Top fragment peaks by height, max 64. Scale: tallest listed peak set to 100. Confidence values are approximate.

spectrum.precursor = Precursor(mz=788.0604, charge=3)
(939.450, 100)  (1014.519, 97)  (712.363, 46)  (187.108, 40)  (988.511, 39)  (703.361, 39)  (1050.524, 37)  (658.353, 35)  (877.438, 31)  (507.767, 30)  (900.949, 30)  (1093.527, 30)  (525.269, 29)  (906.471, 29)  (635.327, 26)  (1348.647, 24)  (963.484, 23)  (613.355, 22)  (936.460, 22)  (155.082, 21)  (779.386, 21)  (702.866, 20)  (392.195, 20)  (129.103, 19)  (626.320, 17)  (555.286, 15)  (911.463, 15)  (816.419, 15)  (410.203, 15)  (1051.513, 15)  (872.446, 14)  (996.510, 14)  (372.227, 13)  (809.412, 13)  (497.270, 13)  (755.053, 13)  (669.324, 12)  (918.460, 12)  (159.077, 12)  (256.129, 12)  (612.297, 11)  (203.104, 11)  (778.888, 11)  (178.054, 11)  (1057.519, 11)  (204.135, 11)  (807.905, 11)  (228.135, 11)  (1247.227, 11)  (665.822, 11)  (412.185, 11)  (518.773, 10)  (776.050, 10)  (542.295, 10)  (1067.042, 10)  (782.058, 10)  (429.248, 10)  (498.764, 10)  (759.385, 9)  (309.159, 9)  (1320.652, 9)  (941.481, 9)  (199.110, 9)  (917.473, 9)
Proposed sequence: TEEARPSPAPGPGTPTGTPTRTPS
Certainty: 0.90
PTMs: none
Molecular formula: C99H160N30O37
Calculated mass: 2361.1561 Da
Precursor error: +1.4 ppm
Share of listed intensity explained: 48%
Cleavages seen: 7 of 23
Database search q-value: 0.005
Species: Homo sapiens
Neutral mass: 2361.159 Da
Peptide ends: one end was not made by the enzyme
Order not shown by the fragments: T1-A9, P10-G11, P12-T14, G17-T18, P19-T22, P23-S24
Peak assignments: 203.104 y2+, 658.353 y6+, 816.419 y8+, 917.473 y9+, 1014.519 y10+, 507.767 y10++, 635.327 y13++, 712.363 y15++, 939.450 b9+, 1093.527 b11+, 1348.647 b14+, 996.510 y10-H2O+, 498.764 y10-H2O++, 626.320 y13-H2O++, 703.361 y15-H2O++, 1057.519 y22-H2O++, 665.822 b14-H2O++, 911.463 a9+, 1320.652 a14+, 782.058 prec-H2O+++, 155.082 internal PG, 159.077 internal GT, 199.110 internal TP, 256.129 internal SPA, 410.203 internal PGPGT

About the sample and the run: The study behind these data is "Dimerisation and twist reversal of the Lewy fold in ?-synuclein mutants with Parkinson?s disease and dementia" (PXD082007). The sample under study is from Homo sapiens. Sample conditions: material: brain; extract: sarkosyl-insoluble fraction; method: label-free LC-MS/MS, Q Exactive Plus. For digestion, trypsin was used. Ion dissociation was performed by HCD.